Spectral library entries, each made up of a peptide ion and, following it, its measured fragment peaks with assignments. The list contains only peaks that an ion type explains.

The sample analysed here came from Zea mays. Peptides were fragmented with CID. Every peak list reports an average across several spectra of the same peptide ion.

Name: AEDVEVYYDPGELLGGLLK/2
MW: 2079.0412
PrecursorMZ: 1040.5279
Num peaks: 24
316.105 13 b3
373.278 11 y3
415.185 24 b4
430.296 19 y4
443.202 14 internal-DVEV
487.324 20 y5
491.241 19 internal-VEVY
526.207 21 b5-H2O
544.213 100 b5
600.398 30 y6
615.291 18 a6
643.281 66 b6
778.358 40 a7
806.338 40 b7
899.543 14 y9
951.388 14 b8-H2O
969.412 16 b8
996.598 82 y10
1031.509 12 p-H2O²⁺
1066.408 11 b9-H2O
1084.431 20 b9
1111.620 71 y11
1274.691 43 y12
1437.755 15 y13
How sure: high

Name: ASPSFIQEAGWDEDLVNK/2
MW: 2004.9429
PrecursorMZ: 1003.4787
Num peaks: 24
261.148 7 y2
360.220 10 y3
472.214 12 b5-H2O
473.300 8 y4
490.222 25 b5
571.298 6 y5-NH3
603.322 7 b6
702.340 10 internal-PSFIQE
703.332 7 internal-PSFIQE+i
717.368 11 y6
731.366 27 b7
832.393 21 y7
860.402 18 b8
861.416 14 b8+i
915.425 7 y16-H2O²⁺
924.435 52 y16²⁺
924.932 100 y16²⁺+i
931.455 13 b9
988.454 17 b10
994.466 9 p-H2O²⁺
1018.477 8 y8
1075.497 38 y9
1146.528 18 y10
1275.569 9 y11
How sure: high

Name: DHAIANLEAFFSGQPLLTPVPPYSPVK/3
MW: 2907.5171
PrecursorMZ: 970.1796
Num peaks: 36
420.181 10 internal-FSGQ
430.258 14 y4
492.270 19 y9²⁺
542.795 22 y10²⁺
658.814 9 b12²⁺
659.306 13 b12²⁺+i
704.402 69 y13²⁺
704.905 70 y13²⁺+i
735.366 22 b7
742.344 10 b14-H2O²⁺
751.349 32 b14²⁺
751.844 37 b14²⁺+i
787.423 76 y7
799.870 18 b15²⁺
856.418 22 b16²⁺
856.909 26 b16²⁺+i
864.407 22 b8
912.956 45 b17²⁺
913.975 14 y17²⁺
914.489 21 y17²⁺+i
935.443 31 b9
954.969 26 b18-NH3²⁺
963.482 38 b18²⁺
964.161 20 p-H2O³⁺
964.486 51 p-NH3³⁺
983.543 100 y9
987.534 10 y18²⁺
1061.538 15 b20²⁺
1082.518 31 b10
1084.584 45 y10
1197.669 7 y11
1227.627 8 y23-H2O²⁺
1229.573 16 b11
1230.556 7 b11+i
1283.642 9 b24²⁺
1501.678 12 b14
How sure: high

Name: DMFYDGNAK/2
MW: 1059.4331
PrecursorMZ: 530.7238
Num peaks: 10
247.070 5 b2
358.128 10 internal-DGNA
389.207 19 y4
394.140 7 b3
487.206 6 y5-NH3
504.231 46 y5
667.293 99 y6
672.218 5 b5
797.331 5 y7-NH3
814.358 100 y7
How sure: high

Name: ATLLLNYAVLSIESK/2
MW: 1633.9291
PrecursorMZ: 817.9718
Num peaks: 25
234.138 11 y2
268.163 58 b3-H2O
286.171 32 b3
399.254 42 b4
462.224 15 internal-LNYA
476.271 10 y4
484.337 11 a5
512.335 14 b5
563.295 25 y5
609.366 18 b6-NH3
626.378 22 b6
675.393 18 y12²⁺
676.379 34 y6
772.413 18 b7-NH3
775.453 51 y7
789.434 14 b7
808.963 10 p-H2O²⁺
829.433 10 y8-NH3
846.483 92 y8
959.526 10 b9
1009.548 72 y9
1072.635 13 b10
1123.590 100 y10
1236.679 32 y11
1349.783 12 y12
How sure: high